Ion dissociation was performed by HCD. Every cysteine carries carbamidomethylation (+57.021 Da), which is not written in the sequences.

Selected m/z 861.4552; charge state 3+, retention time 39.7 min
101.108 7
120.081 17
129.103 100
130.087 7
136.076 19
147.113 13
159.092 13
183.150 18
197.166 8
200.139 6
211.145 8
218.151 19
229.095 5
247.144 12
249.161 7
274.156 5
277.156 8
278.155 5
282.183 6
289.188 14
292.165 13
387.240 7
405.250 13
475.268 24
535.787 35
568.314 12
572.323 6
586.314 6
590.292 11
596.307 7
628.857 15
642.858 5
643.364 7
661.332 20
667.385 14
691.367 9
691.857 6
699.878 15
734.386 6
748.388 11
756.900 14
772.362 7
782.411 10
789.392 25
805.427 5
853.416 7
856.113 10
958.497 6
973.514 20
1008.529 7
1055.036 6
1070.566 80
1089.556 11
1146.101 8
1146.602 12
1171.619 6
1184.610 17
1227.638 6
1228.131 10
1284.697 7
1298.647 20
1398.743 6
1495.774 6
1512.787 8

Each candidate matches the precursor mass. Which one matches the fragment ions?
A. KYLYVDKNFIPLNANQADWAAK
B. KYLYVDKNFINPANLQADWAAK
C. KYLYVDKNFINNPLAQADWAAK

It's C: KYLYVDKNFINNPLAQADWAAK. Tally of matched b and y ions: 22 for A, 26 for B and 30 for C.

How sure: confident
Ion assignments:
101.108 a1
120.081 Imm-F
129.103 y1-H2O
130.087 y1-NH3
136.076 Imm-Y
147.113 y1
159.092 Imm-W
183.150 internal-PL-CO
200.139 y2-H2O
211.145 internal-PL
218.151 y2
229.095 internal-NN
249.161 internal-YL-CO
274.156 b2-H2O
277.156 internal-YL
282.183 internal-PLA
289.188 y3
292.165 b2
387.240 b3-H2O
405.250 b3
475.268 y4
535.787 y10 2+
568.314 b4
586.314 b9 2+
590.292 y5
596.307 internal-PLAQAD
642.858 b10 2+
643.364 b10 2+ 13C
661.332 y6
667.385 b5
691.367 b11-NH3 2+
699.878 b11 2+
748.388 b12-NH3 2+
756.900 b12 2+
772.362 y7-NH3
782.411 b6
789.392 y7
805.427 b13 2+
958.497 y17 2+
973.514 y9
1070.566 y10
1089.556 y19 2+
1146.101 y20 2+
1146.602 y20 2+ 13C
1171.619 b9
1184.610 y11
1227.638 y21 2+
1228.131 y21 2+ 13C
1284.697 b10
1298.647 y12
1398.743 b11
1495.774 b12-NH3
1512.787 b12